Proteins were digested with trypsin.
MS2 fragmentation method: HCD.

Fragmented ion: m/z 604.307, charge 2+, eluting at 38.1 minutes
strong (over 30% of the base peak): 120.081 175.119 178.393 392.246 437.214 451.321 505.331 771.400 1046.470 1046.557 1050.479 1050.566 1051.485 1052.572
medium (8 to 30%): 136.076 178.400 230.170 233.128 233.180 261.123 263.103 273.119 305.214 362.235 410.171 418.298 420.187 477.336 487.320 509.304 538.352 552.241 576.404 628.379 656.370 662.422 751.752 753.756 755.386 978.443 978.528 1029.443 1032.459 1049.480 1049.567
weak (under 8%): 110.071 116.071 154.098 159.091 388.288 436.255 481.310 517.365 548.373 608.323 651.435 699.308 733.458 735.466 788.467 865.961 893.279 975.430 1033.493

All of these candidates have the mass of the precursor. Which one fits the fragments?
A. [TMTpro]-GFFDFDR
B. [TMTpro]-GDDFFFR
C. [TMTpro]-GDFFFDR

[TMTpro]-GFFDFDR, candidate A. The counts of b and y ions that match are 9 for A, 3 for B and 5 for C.

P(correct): 0.95
Assignments:
175.119: y1
437.214: y3
552.241: y4
699.308: y5
362.235: b1
509.304: b2
656.370: b3
771.400: b4
1033.493: b6
273.119: y2-NH3
420.187: y3-NH3
481.310: a2
628.379: a3
410.171: internal FFD
120.081: imm(F)
305.214: whole tag